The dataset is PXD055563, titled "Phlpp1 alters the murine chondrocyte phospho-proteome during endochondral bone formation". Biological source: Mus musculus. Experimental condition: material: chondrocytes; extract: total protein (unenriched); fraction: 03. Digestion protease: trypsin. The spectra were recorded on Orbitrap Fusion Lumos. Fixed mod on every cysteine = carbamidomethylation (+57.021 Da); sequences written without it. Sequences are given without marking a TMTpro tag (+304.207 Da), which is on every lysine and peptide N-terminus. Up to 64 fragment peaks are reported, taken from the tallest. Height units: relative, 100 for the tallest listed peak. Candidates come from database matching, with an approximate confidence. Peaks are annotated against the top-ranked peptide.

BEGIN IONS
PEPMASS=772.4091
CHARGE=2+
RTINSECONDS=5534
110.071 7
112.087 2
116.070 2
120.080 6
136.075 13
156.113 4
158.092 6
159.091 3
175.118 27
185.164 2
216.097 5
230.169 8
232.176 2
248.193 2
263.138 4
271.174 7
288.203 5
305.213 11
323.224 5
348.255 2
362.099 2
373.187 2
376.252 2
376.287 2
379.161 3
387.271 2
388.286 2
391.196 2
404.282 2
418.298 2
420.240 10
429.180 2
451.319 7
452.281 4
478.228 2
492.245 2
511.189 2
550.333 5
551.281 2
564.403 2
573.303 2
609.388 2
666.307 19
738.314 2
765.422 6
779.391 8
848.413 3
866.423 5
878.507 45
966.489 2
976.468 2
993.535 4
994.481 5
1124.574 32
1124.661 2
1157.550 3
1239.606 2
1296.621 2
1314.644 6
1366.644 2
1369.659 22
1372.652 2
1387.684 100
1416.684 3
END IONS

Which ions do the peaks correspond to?
  175.12 y1
  288.20 y2
  387.27 y3
  550.33 y4
  765.42 y6
  878.51 y7
  993.54 y8
  1124.57 y9
  420.24 b1
  551.28 b2
  666.31 b3
  779.39 b4
  866.42 b5
  994.48 b6
  1157.55 b7
  158.09 y1-NH3
  271.17 y2-NH3
  848.41 b5-H2O
  976.47 b6-H2O
  966.49 a6
  216.10 int. SQ
  263.14 int. YV
  379.16 int. SQY
  391.20 int. QYV
  478.23 int. SQYV
  492.25 int. LSQY
  112.09 immonium R-NH3
  136.08 immonium Y
  305.21 tag ion

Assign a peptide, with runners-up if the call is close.
DMDLSQYVIR, firm, 99%